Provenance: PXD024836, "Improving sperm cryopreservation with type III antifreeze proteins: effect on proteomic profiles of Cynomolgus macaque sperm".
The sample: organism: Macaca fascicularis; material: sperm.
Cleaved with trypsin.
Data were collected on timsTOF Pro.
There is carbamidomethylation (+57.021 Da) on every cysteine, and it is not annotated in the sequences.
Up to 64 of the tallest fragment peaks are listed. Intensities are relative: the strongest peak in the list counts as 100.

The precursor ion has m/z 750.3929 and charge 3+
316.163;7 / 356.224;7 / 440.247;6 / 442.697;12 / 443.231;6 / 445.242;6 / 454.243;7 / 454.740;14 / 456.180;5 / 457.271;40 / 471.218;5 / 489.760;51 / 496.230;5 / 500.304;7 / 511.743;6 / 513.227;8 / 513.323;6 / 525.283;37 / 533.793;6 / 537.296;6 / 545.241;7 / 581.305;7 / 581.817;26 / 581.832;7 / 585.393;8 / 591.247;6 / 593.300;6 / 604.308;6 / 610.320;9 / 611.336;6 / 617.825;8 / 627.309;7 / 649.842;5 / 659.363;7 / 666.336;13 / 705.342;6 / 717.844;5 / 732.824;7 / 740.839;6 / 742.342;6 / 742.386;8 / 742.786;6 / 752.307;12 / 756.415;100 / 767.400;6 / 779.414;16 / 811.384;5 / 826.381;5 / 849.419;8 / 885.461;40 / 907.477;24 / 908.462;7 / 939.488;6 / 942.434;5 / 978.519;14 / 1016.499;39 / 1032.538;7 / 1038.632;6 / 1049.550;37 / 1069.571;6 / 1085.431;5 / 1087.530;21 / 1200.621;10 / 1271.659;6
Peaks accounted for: 457.27 -> y5+, 659.36 -> y7+ +TT, 756.42 -> y8+ +P, 885.46 -> y9+ +E, 443.23 -> y9++, 1016.50 -> y10+ +M, 1087.53 -> y11+ +A, 1200.62 -> y12+ +L, 1271.66 -> y13+ +A, 537.30 -> b6+, 666.34 -> b7+ +E, 779.41 -> b8+ +L, 907.48 -> b9+ +Q, 978.52 -> b10+ +A, 1049.55 -> b11+ +A, 440.25 -> y5-NH3+, 316.16 -> internal-LAM, 611.34 -> internal-PLSAEL
Peptide candidates: {"PAPLSAELQAALAMEPTTPGGVK": "secure"}
Modifications: none | Precursor error: -9.1 ppm | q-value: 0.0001 | Neutral mass: 2248.157 Da